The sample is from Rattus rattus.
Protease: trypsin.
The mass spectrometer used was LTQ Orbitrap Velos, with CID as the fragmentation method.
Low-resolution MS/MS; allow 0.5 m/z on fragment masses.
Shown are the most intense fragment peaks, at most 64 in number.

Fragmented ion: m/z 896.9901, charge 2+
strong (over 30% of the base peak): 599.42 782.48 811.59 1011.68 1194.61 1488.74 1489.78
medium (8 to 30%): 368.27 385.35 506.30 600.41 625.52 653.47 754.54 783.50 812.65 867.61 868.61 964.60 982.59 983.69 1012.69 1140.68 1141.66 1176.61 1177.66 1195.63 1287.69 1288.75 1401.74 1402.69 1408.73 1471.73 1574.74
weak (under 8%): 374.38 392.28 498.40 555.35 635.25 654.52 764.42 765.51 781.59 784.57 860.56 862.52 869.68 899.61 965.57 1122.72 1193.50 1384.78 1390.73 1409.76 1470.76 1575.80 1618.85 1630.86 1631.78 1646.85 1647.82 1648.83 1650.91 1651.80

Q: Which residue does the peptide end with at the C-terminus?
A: Arginine [R].

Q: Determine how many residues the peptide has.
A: The peptide has 13 residues.

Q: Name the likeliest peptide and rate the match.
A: [iTRAQ8plex]-SNFELSPDTLPLR
Probability: 0.99

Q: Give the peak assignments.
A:
368.27 y3-NH3
385.35 y3
392.28 b1
498.40 y4
506.30 b2
599.42 y5
600.41 y5 isotope
625.52 a3
653.47 b3
654.52 b3 isotope
754.54 a4
764.42 b4-H2O
782.48 b4
783.50 b4 isotope
811.59 y7
812.65 y7 isotope
867.61 a5
964.60 b6-H2O
982.59 b6
983.69 b6 isotope
1011.68 y9
1012.69 y9 isotope
1122.72 y10-H2O
1140.68 y10
1141.66 y10 isotope
1176.61 b8-H2O
1177.66 b8-NH3
1194.61 b8
1195.63 b8 isotope
1287.69 y11
1288.75 y11 isotope
1384.78 y12-NH3
1390.73 b10-H2O
1401.74 y12
1402.69 y12 isotope
1408.73 b10
1409.76 b10 isotope
1488.74 b11-NH3
1489.78 b11-NH3 isotope
1618.85 b12

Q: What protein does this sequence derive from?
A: [histone-H3]-N(6),N(6)-dimethyl-L-lysine(4) FAD-dependent demethylase (Kdm1b, D3ZP89, Rattus norvegicus), residues 12 to 24.